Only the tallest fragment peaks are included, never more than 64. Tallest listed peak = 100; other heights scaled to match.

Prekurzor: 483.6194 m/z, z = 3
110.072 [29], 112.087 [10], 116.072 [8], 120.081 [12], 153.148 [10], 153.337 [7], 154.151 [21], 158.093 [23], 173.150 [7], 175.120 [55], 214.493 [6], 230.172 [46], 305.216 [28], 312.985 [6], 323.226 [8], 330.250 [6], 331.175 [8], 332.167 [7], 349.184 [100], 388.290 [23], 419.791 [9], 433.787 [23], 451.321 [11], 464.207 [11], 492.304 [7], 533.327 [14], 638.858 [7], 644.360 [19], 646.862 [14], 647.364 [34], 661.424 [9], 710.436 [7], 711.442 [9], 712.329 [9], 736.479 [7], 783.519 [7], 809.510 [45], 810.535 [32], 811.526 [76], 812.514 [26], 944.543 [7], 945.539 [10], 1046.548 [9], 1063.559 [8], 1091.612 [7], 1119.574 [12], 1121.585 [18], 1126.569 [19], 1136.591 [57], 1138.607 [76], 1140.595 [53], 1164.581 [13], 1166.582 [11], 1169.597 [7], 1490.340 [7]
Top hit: (tmtpro)-K(tmtpro)TFDSSR [98%]
PTMs: a TMTpro tag on the N-terminus and a TMTpro tag on K1
Molecular formula: C51[13C]14H107N13[15N]4O19
Bond coverage: 5 of 6
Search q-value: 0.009
Protein: Zinc finger C2HC domain-containing protein 1A (Zc2hc1a, Q8BJH1)
Protein positions: 47-53
Taxon: Mus musculus
Neutral mass: 1447.836 Da
Peak labels: 175.120 -> y1 | 349.184 -> y3 | 464.207 -> y4 | 712.329 -> y6 | 419.791 -> b2^2 | 158.093 -> y1-17 | 331.175 -> y3-18 | 112.087 -> R-17 immonium | 120.081 -> F immonium | 305.216 -> whole tag

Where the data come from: The material is from Mus musculus. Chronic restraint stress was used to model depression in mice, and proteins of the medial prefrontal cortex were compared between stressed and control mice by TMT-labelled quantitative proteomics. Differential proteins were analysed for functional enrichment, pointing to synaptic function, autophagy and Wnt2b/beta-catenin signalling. For digestion, trypsin was used. The measurements were made on Orbitrap Fusion Lumos.